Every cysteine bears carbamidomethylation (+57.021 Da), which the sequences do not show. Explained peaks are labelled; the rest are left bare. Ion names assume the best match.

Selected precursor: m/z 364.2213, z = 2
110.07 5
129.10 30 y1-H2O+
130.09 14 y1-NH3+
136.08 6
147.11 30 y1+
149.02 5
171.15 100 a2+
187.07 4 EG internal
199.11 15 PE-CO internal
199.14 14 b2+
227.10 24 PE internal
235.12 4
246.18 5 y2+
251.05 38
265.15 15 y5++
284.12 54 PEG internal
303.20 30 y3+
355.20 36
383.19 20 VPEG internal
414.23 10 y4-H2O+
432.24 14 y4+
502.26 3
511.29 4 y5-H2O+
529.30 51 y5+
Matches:
#1 VVPEGVK [confident]
Modifications: none
Calculated mass: 726.4276 Da
Bonds covered: 5 of 6
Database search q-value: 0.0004
From protein: Complement C5 (C5, A0A9L0RMF3)
Residues whose order the peaks leave open: none

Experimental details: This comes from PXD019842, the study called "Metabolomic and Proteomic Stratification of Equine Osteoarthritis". The sample comes from Equus caballus. Sample conditions: material: synovial fluid; extract: ProteoMiner depleted. Peptides were produced with trypsin as the protease. The experiment used Q Exactive as its mass spectrometer.